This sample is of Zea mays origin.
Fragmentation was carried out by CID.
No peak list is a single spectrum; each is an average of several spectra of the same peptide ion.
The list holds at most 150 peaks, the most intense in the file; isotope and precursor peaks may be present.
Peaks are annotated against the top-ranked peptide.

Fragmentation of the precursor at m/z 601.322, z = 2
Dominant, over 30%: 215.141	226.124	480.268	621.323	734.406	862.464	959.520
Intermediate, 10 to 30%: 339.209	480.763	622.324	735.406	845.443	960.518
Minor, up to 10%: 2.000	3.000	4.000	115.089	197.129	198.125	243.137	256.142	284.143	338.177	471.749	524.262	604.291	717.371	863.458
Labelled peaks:
198.125 → PQ-CO internal
215.141 → a2
226.124 → PQ internal
243.137 → b2
256.142 → PW-CO internal
284.143 → PW internal
339.209 → IPQ internal
471.749 → y7-NH3^2
480.268 → y7^2
480.763 → y7^2 M+1
524.262 → y3
604.291 → y4-NH3
621.323 → y4
622.324 → y4 M+1
717.371 → y5-NH3
734.406 → y5
735.406 → y5 M+1
845.443 → y6-NH3
862.464 → y6
863.458 → y6 M+1
959.520 → y7
960.518 → y7 M+1
Proposed peptide: EIPQLPWYR 99%
Mods: none | Monoisotopic mass: 1200.6291 Da | Intensity explained: 98%